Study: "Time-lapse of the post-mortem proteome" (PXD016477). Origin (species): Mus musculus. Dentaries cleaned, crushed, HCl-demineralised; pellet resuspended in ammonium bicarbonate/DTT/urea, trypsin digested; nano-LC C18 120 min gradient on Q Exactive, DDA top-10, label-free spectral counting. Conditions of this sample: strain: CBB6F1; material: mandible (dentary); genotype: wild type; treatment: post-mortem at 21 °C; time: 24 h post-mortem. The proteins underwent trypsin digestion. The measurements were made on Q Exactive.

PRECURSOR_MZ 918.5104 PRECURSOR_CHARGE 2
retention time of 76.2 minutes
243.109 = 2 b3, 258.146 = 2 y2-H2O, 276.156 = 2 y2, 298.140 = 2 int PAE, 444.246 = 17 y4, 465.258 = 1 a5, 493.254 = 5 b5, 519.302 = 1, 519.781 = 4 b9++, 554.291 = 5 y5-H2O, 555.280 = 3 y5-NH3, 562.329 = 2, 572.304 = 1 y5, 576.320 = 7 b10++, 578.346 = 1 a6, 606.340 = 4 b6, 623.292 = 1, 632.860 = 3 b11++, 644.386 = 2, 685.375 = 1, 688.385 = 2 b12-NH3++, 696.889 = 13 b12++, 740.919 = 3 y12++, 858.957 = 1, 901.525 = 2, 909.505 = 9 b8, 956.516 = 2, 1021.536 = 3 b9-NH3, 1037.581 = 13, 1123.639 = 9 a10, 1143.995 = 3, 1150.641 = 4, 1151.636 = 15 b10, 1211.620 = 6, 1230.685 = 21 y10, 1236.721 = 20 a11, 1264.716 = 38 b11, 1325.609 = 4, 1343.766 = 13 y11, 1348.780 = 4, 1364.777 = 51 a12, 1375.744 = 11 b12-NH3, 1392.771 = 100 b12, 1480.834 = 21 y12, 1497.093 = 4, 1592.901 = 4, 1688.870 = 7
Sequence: NGAIHIFREIIQPAEK
P(correct): 0.99
PTMs: none
Theoretical neutral mass: 1835.0054 Da
Mass error: +0.5 ppm
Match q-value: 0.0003
From protein: Periostin (Postn, Q62009)
Residues: 484-499
Species: Mus musculus